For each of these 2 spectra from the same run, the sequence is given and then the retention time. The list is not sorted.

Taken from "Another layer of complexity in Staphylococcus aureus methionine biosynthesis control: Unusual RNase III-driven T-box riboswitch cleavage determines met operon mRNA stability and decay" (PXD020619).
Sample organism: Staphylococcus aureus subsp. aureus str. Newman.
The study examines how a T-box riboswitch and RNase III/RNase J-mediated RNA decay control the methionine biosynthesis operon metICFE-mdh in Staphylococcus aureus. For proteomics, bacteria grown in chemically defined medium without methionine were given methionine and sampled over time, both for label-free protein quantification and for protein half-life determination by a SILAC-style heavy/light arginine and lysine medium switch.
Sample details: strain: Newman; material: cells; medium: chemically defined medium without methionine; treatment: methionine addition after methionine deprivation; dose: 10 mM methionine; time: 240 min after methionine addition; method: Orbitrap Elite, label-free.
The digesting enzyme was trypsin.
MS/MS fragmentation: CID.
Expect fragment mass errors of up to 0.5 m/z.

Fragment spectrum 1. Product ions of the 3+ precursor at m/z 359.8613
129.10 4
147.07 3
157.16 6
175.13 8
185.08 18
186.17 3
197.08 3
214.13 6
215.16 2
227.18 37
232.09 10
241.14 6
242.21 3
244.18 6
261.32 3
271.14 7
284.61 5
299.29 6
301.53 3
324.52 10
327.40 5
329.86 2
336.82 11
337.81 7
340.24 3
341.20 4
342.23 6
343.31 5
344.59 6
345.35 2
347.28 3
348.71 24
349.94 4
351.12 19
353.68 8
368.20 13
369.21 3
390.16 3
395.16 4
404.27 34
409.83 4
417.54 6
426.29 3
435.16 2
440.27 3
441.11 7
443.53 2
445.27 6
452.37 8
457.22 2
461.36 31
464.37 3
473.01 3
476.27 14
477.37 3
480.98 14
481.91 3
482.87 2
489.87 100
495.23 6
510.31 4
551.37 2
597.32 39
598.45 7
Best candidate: VGNPLSEHPK (confidence 0.99)
Marked peaks: [(147.07, "y1+"), (244.18, "y2+"), (510.31, "y4+"), (597.32, "y5+"), (404.27, "y7++"), (461.36, "y8++"), (489.87, "y9++"), (157.16, "b2+"), (271.14, "b3+"), (368.20, "b4+"), (227.18, "y2-NH3+"), (452.37, "y8-H2O++"), (480.98, "y9-H2O++"), (351.12, "b4-NH3+"), (369.21, "b4+ M+1"), (598.45, "y5+ M+1")]
Eluted at 18.4 min

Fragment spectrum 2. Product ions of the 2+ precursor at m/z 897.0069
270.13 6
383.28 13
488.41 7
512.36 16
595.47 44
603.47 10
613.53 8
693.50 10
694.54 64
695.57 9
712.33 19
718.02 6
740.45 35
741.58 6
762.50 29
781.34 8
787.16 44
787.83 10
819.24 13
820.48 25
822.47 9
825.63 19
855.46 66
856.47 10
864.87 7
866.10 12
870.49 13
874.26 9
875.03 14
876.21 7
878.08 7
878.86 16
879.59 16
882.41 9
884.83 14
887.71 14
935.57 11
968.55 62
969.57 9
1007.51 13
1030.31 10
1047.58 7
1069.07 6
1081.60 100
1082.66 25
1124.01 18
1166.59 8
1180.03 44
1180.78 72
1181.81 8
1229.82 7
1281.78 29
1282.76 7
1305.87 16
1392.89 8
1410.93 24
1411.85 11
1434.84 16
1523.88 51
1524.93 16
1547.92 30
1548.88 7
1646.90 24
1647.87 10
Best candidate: [Carbamidomethyl]-VIIETVLLDHDEIVK (confidence 0.85)
Marked peaks: [(488.41, "y4+"), (603.47, "y5+"), (740.45, "y6+"), (855.46, "y7+"), (968.55, "y8+"), (1081.60, "y9+"), (1180.78, "y10+"), (1281.78, "y11+"), (1410.93, "y12+"), (1523.88, "y13+"), (762.50, "y13++"), (819.24, "y14++"), (270.13, "b2+"), (383.28, "b3+"), (512.36, "b4+"), (613.53, "b5+"), (712.33, "b6+"), (825.63, "b7+"), (1305.87, "b11+"), (1434.84, "b12+"), (718.02, "b12++"), (1547.92, "b13+"), (1646.90, "b14+"), (1392.89, "y12-H2O+"), (595.47, "b5-H2O+"), (694.54, "b6-H2O+"), (695.57, "b6-H2O+ M+1"), (741.58, "y6+ M+1"), (856.47, "y7+ M+1"), (969.57, "y8+ M+1"), (1082.66, "y9+ M+1"), (1181.81, "y10+ M+1"), (1282.76, "y11+ M+1"), (1411.85, "y12+ M+1"), (1524.93, "y13+ M+1"), (1548.88, "b13+ M+1"), (1647.87, "b14+ M+1")]
Eluted at 117.9 min